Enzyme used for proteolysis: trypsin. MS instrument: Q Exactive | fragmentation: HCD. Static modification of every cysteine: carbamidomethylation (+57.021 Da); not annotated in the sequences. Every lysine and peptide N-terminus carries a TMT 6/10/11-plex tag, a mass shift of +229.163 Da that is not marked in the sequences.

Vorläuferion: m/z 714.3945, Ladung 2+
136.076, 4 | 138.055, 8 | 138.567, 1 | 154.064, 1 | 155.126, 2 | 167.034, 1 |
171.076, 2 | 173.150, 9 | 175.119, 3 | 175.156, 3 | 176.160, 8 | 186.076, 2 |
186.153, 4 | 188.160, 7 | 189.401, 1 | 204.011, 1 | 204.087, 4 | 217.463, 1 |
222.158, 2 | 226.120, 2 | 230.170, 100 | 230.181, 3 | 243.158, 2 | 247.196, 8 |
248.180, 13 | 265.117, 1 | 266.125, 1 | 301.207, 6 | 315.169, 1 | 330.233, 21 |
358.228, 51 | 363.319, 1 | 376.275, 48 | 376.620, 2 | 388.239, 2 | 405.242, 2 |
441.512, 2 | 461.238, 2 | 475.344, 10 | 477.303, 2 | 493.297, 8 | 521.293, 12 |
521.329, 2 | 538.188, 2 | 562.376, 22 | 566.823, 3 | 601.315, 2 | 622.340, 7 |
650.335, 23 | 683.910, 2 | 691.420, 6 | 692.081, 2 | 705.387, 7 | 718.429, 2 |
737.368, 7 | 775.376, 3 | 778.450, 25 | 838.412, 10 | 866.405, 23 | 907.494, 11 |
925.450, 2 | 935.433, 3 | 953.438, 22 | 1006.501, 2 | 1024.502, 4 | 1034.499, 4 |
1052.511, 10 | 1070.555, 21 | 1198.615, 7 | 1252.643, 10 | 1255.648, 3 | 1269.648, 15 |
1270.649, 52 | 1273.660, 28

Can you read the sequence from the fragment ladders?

The precursor m/z of 714.3945 at charge 2+ translates to a neutral mass of 1426.774 Da.

y series, read from the C-terminus, beginning at water plus a proton (19.018):
y1 376.275: +357.257 = K(+229.16)
y2 475.344: +99.069 = V
y3 562.376: +87.032 = S
y4 691.420: +129.044 = E
y5 778.450: +87.030 = S
y6 907.494: +129.044 = E
y7 1070.555: +163.061 = Y
MH+ - last y ion: 357.23 = Q with the terminal +229.16

Start at 1.007 (a proton) and follow the b series from the N-terminus:
b1 358.228: +357.221 = Q with the terminal +229.16
b2 521.293: +163.065 = Y
b3 650.335: +129.042 = E
b4 737.368: +87.033 = S
b5 866.405: +129.037 = E
b6 953.438: +87.033 = S
b7 1052.511: +99.073 = V
From the final b ion to the whole peptide (MH+ minus water): 357.26 = K(+229.16)

This spectrum was matched to QYESESVK, which has a computed mass of 1426.771 Da.

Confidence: near certain, 99%
Ions assigned:
m/z 136.076: Y immonium
m/z 230.170: whole tag
m/z 330.233: a1+
m/z 358.228: b1+
m/z 376.275: y1+
m/z 475.344: y2+
m/z 493.297: a2+
m/z 521.293: b2+
m/z 562.376: y3+
m/z 622.340: a3+
m/z 650.335: b3+
m/z 691.420: y4+
m/z 705.387: precursor-H2O++
m/z 737.368: b4+
m/z 778.450: y5+
m/z 838.412: a5+
m/z 866.405: b5+
m/z 907.494: y6+
m/z 925.450: a6+
m/z 935.433: b6-H2O+
m/z 953.438: b6+
m/z 1034.499: b7-H2O+
m/z 1052.511: b7+
m/z 1070.555: y7+